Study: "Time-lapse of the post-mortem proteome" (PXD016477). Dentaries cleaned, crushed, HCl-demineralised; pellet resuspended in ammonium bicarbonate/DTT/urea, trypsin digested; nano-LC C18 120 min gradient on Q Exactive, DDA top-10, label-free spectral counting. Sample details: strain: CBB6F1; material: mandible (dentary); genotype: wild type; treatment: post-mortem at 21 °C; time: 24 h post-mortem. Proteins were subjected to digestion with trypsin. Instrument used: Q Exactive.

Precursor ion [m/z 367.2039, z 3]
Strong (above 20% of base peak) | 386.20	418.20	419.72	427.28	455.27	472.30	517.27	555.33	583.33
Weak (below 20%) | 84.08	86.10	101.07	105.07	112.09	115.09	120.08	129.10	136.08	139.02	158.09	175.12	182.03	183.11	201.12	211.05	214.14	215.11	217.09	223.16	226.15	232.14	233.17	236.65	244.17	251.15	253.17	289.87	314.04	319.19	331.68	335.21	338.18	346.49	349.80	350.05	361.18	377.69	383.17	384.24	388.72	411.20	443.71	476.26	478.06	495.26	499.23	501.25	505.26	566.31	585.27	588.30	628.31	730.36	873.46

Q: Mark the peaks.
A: 175.12 y1 +R; 232.14 y2 +G; 361.18 y3 +E; 418.20 y4 +G; 517.27 y5 +V; 384.24 b4; 455.27 b5 +A; 583.33 b6 +Q; 158.09 y1-NH3; 215.11 y2-NH3; 628.31 y6-NH3; 253.17 b2-NH3; 566.31 b6-NH3; 427.28 a5; 555.33 a6; 86.10 immonium L/I; 101.07 immonium Q; 112.09 immonium R-NH3

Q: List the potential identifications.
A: LRGGAQVGEGR (confidence 0.99)

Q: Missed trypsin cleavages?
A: Yes; the enzyme missed 1, after R2.